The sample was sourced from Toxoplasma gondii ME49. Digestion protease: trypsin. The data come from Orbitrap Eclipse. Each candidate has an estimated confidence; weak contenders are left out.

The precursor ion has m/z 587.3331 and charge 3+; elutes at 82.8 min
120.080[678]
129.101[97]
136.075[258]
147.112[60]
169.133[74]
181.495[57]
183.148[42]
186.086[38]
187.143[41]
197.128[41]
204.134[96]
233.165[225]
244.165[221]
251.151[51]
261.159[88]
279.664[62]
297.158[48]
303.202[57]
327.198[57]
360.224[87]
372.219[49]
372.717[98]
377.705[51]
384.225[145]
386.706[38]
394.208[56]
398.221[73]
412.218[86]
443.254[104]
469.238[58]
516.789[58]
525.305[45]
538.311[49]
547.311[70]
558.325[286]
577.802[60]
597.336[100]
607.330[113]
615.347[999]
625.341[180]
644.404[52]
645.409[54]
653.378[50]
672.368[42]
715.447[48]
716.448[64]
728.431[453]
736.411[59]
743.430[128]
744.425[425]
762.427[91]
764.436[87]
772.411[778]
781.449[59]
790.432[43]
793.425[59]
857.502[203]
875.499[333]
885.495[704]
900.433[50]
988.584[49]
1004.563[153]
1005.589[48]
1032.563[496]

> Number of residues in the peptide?
Length: 17 residues.

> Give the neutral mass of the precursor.
1758.977 Da, from (m/z − 1.00728) × 3.

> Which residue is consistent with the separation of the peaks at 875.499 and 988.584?
The match is leucine or isoleucine (L/I): gap 113.085, residue mass 113.084.

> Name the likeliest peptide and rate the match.
NRPIGSFLFLGPTGVGK
Posterior probability: 99%
Alternative assignments: none close

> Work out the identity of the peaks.
- Imm-F, 120.080
- y1-H2O+, 129.101
- y1+, 147.112
- y2+, 204.134
- int FL-CO, 233.165
- int FL, 261.159
- y6++, 279.664
- y3+, 303.202
- y4+, 360.224
- b7-H2O++, 377.705
- b7++, 386.706
- int PTGVG, 412.218
- b8++, 443.254
- b9++, 516.789
- b5+, 538.311
- y6+, 558.325
- y7-H2O+, 597.336
- b6-H2O+, 607.330
- y7+, 615.347
- b6+, 625.341
- y8+, 728.431
- b7+, 772.411
- a8+, 857.502
- y9+, 875.499
- b8+, 885.495
- y10+, 988.584
- a9+, 1004.563
- b9+, 1032.563

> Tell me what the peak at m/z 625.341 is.
m/z 625.341 = b6+; the first 6 residues (NRPIGS), charge 1+.

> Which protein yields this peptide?
Heat shock protein 101, putative (TGME49_257990, S8GLC5), residues 597 to 613.

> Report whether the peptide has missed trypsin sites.
No.